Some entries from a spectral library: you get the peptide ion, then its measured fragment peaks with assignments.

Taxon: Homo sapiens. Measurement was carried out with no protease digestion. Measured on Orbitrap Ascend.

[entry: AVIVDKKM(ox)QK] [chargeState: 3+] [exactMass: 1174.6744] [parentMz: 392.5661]
110.0714 | 11
115.0870 | 2
116.0707 | 4
129.0661 | 3
129.1024 | 42 = y1-H2O
130.0865 | 11 = y1-NH3
141.0660 | 2
143.0821 | 3
143.1180 | 35 = a2
145.0973 | 6
147.1130 | 10 = y1
150.0269 | 48
156.0769 | 4
161.0926 | 5
168.0373 | 2
169.0616 | 3
171.0771 | 4
171.1133 | 3 = b2
185.1651 | 20
189.0873 | 3
213.1601 | 5
226.1190 | 4
237.1358 | 4
240.1348 | 4
244.1297 | 3
257.1974 | 3
258.1458 | 3 = y2-NH3
275.2083 | 2
297.0392 | 100
328.1872 | 3 = internal IVD
333.0609 | 3
334.7021 | 4
339.7021 | 6 = y5++
361.1954 | 3
365.2192 | 3
406.2396 | 3
422.2082 | 6 = y3
448.2321 | 3
450.7812 | 5
462.7869 | 3
466.2541 | 2
486.3053 | 4 = y4-CH4SO
492.7594 | 2
501.7755 | 3
524.2711 | 6
550.3024 | 8 = y4
552.8267 | 3 = y9++
562.3459 | 2
595.3415 | 6
601.3351 | 2
614.4030 | 4 = y5-CH4SO
647.3177 | 3
678.3976 | 10 = y5
682.3713 | 7
712.3997 | 3
729.4268 | 13 = y6-CH4SO
745.4252 | 4
793.4235 | 44 = y6
828.4960 | 16 = y7-CH4SO
892.4955 | 45 = y7
941.5775 | 27 = y8-CH4SO
987.5689 | 13 = y8-H2O
1005.5782 | 59 = y8
1101.6956 | 3
$$$$
Certainty: confident

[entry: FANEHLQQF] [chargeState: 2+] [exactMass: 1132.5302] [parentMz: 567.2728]
120.0807 | 25 = imm. F
129.1021 | 5
130.0863 | 3
136.0757 | 3
147.1130 | 2
166.0860 | 4 = y1
173.1286 | 2
191.1181 | 9 = a2
219.1127 | 3 = b2
231.1699 | 1
260.1975 | 2
276.1342 | 7 = y2-H2O
277.1183 | 5 = y2-NH3
294.1454 | 3 = y2
329.1461 | 2
372.1951 | 1
381.1518 | 2 = internal NEH
406.7074 | 1
420.7038 | 2 = b7++
441.2277 | 1
484.7343 | 2 = b8++
492.7372 | 2
494.2360 | 2 = internal NEHL
549.2845 | 1
558.3229 | 1
558.7811 | 2
565.2788 | 1
599.2581 | 2 = b5
622.2946 | 3
647.3549 | 2
674.2934 | 3
674.3655 | 2
675.2935 | 6
684.3429 | 2 = a6
693.3308 | 1
712.3417 | 4 = b6
743.3863 | 2
750.3539 | 2
761.3925 | 5
787.3756 | 2
788.3831 | 6
821.3845 | 2
838.4279 | 2
839.4157 | 2
840.4022 | 16 = b7
846.4858 | 4
857.4104 | 3
874.4814 | 13
881.3800 | 2
898.4072 | 6 = y7-NH3
901.4182 | 3
902.4193 | 23
915.4313 | 7 = y7
951.4386 | 2 = b8-NH3
952.4182 | 2
956.4703 | 2
959.5677 | 3
968.4594 | 5 = b8
969.4506 | 2 = y8-NH3
986.4716 | 3 = y8
987.5670 | 8
1001.4919 | 13
1133.5697 | 10
1133.6698 | 100
$$$$
Certainty: confident

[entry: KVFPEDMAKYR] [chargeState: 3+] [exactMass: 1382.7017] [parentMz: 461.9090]
120.0808 | 14 = imm. F
129.1023 | 26
130.0865 | 3
132.1021 | 5
133.0862 | 3
136.0758 | 7 = imm. Y
141.1025 | 3
145.0609 | 2
147.1131 | 3
159.1134 | 4
173.1290 | 2
175.1190 | 3 = y1
182.0813 | 2
183.1491 | 7
184.0736 | 4
199.1084 | 4 = internal PE-CO
211.1447 | 3 = b2-NH3
219.1358 | 2
219.1499 | 6
227.1026 | 3 = internal PE
228.1715 | 2 = b2
231.1494 | 3
240.1346 | 2
243.1348 | 4
313.1865 | 2
327.2014 | 3
334.6819 | 4 = y5++
338.1826 | 4 = y2
341.0181 | 17
342.1304 | 5 = internal PED
359.0293 | 10
396.1602 | 3
405.1963 | 3
429.0885 | 20
444.1354 | 2
445.1217 | 4
445.2161 | 3
456.5665 | 4
466.2781 | 8 = y3
484.3242 | 3
492.2855 | 4
537.3151 | 15 = y4
597.4083 | 2
628.3105 | 3 = y10++
644.3134 | 4
648.3752 | 4
649.3768 | 6
662.3260 | 7
668.3570 | 8 = y5
678.3859 | 14
716.3637 | 5 = b6
749.4126 | 2
763.3771 | 4
778.4596 | 2
783.3838 | 19 = y6
791.3690 | 23
835.3438 | 3
847.4033 | 2 = b7
894.4159 | 2 = y7-H2O
912.4258 | 12 = y7
1009.4768 | 100 = y8
1156.5459 | 53 = y9
1366.6810 | 15
1383.7064 | 21 = precursor
$$$$
Certainty: confident

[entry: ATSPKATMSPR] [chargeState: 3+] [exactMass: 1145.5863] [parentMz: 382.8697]
110.0713 | 23
116.0706 | 9
120.9863 | 11
120.9943 | 6
121.0020 | 7
121.0092 | 9
121.0223 | 19
121.0414 | 28
121.0632 | 16
121.0778 | 10
129.1022 | 100
130.0862 | 26
136.0761 | 15
143.0813 | 7
145.0973 | 6 = a2
147.1129 | 20
156.0773 | 6
157.0976 | 11
159.1131 | 16
161.0926 | 7
171.1128 | 8
175.1190 | 10 = y1
190.8727 | 13
200.1393 | 10
202.8732 | 13
204.8888 | 8
208.8828 | 7
213.0984 | 10
218.1501 | 10
226.1551 | 16
232.8837 | 6
237.1349 | 15
239.1536 | 25
255.1453 | 9 = y2-NH3
258.8997 | 6
272.1729 | 6 = y2
274.8583 | 17
292.1849 | 8
292.8688 | 6
307.8391 | 11
315.2033 | 13
328.8677 | 6
344.2031 | 9
344.8626 | 6
346.8780 | 6
350.5379 | 7
355.2819 | 12
359.2037 | 12 = y3
395.7163 | 8 = y7++
444.2415 | 6 = y8++
450.2188 | 12
487.7583 | 12 = y9++
490.2432 | 9 = y4
508.8084 | 6
576.3341 | 6
591.2919 | 20 = y5
627.3586 | 9
662.3303 | 56 = y6
790.4291 | 14 = y7
874.5380 | 55
971.5897 | 39
1017.5956 | 27
1134.0980 | 7
1145.6924 | 25
$$$$
Certainty: confident

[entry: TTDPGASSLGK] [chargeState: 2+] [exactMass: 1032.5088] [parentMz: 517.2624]
116.0707 | 2
129.1023 | 11 = y1-H2O
130.0863 | 7 = y1-NH3
143.0814 | 3
147.1130 | 4 = y1
157.0973 | 3
161.0920 | 2
171.0767 | 2
175.1079 | 5 = a2
185.0921 | 5 = b2-H2O
189.0871 | 2
203.1029 | 3 = b2
204.1344 | 1 = y2
221.0844 | 1
226.1192 | 2 = internal PGA
240.1341 | 1
248.1604 | 4
256.0929 | 1
261.1560 | 4
281.1243 | 1
300.1194 | 6 = b3-H2O
304.1329 | 3
318.1301 | 2 = b3
374.2401 | 3
384.6740 | 1
409.2193 | 1
427.1819 | 1
455.1762 | 1
473.3091 | 1
491.2818 | 1 = y5
499.7478 | 1
508.7570 | 1
536.2947 | 1
546.2768 | 2
554.3045 | 1
562.3182 | 2 = y6
588.3406 | 3
619.3409 | 5 = y7
633.3127 | 2
658.3516 | 2
685.3443 | 3
686.3477 | 8
716.3937 | 50 = y8
718.3797 | 2
730.3633 | 38
756.4201 | 2
757.4224 | 5
784.4144 | 2
785.4165 | 7
813.4035 | 12 = y9-H2O
827.4256 | 7
828.4116 | 6
831.4209 | 19 = y9
845.4380 | 11
858.4667 | 1
863.4653 | 1
877.3981 | 16
886.4655 | 4
904.4769 | 2
969.4882 | 12
971.4808 | 2
1014.5543 | 6
1015.5033 | 4
1032.5681 | 100
$$$$
Certainty: confident